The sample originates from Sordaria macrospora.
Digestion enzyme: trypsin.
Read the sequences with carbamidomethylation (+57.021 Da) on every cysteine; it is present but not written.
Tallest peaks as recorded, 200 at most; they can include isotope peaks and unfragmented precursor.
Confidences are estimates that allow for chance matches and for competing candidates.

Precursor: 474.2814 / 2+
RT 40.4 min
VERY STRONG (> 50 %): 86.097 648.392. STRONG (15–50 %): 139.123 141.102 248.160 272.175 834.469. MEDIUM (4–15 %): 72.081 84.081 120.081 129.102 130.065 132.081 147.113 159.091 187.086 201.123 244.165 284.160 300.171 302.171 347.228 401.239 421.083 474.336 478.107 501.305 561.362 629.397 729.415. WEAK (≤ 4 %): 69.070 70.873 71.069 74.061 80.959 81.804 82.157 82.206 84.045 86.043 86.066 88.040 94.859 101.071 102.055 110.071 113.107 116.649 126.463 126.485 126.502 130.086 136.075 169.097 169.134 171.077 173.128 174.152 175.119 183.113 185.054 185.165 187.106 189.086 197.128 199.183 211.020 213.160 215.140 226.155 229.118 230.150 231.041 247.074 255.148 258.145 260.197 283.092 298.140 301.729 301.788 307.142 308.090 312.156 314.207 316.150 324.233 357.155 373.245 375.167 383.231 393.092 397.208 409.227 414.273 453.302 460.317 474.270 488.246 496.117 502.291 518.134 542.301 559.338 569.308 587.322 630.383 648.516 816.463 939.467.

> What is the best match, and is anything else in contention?
IWSTLVTK
Match confidence: firm

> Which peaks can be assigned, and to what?
  147.113 y1
  248.160 y2
  347.228 y3
  460.317 y4
  561.362 y5
  648.392 y6
  834.469 y7
  300.171 b2
  488.246 b4
  129.102 y1-18
  130.086 y1-17
  230.150 y2-18
  630.383 y6-18
  816.463 y7-18
  409.227 y7-17^2+
  272.175 a2
  171.077 ST-18 internal
  173.128 VT-28 internal
  183.113 VT-18 internal
  185.165 LV-28 internal
  189.086 ST internal
  197.128 TL-18 internal
  201.123 VT internal
  213.160 LV internal
  215.140 TL internal
  284.160 STL-18 internal
  302.171 STL internal
  314.207 TLV internal
  357.155 WST-18 internal
  375.167 WST internal
  401.239 STLV internal
  72.081 imm(V)
  74.061 imm(T)
  84.081 imm(K-17)
  86.097 imm(L/I)
  159.091 imm(W)